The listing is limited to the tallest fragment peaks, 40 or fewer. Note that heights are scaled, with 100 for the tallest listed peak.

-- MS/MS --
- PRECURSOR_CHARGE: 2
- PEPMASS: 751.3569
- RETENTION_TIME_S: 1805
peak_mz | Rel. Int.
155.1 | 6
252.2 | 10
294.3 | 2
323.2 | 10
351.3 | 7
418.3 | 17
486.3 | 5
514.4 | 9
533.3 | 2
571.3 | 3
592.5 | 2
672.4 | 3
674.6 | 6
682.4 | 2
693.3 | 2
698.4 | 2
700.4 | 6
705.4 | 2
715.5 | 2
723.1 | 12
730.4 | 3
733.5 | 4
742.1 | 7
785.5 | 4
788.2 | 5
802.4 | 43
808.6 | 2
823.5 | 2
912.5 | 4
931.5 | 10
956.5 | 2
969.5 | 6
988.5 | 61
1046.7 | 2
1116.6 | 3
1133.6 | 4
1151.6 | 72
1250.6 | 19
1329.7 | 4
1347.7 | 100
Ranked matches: {"GPPVYGEPTADGWR": "99%"}
Chemical formula: C68H96N18O21 | Monoisotopic mass: 1500.6997 Da | Error: -0.3 ppm | Share of listed intensity explained: 90% | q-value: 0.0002 | Precursor neutral mass: 1500.699 Da | Order taken from the database: T9-A10, G12-R14
What each peak is: b2 155.1; b3 252.2; a4 323.2; b4 351.3; y3 418.3; a5 486.3; b5 514.4; y4 533.3; b6 571.3; a7 672.4; y12²⁺ 674.6; b7-H2O 682.4; b7 700.4; y6 705.4; y13²⁺ 723.1; y7-NH3 785.5; y7 802.4; y8 931.5; b10 969.5; y9 988.5; y10-H2O 1133.6; y10 1151.6; y11 1250.6; y12-H2O 1329.7; y12 1347.7

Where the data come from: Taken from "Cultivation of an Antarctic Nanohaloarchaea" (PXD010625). Sample details: run type: fraction series; organism: Candidatus Nanohaloarchaeum antarcticus with Halorubrum lacusprofundi (enrichment co-culture); material: cells (whole cell protein extract); extract: SDS-PAGE gel slice, in-gel trypsin digest; fraction: gel slice below 52 kDa. The protease here was trypsin. Mass spectrometer used: Orbitrap Fusion Lumos. Low-resolution MS/MS; allow 0.5 m/z on fragment masses.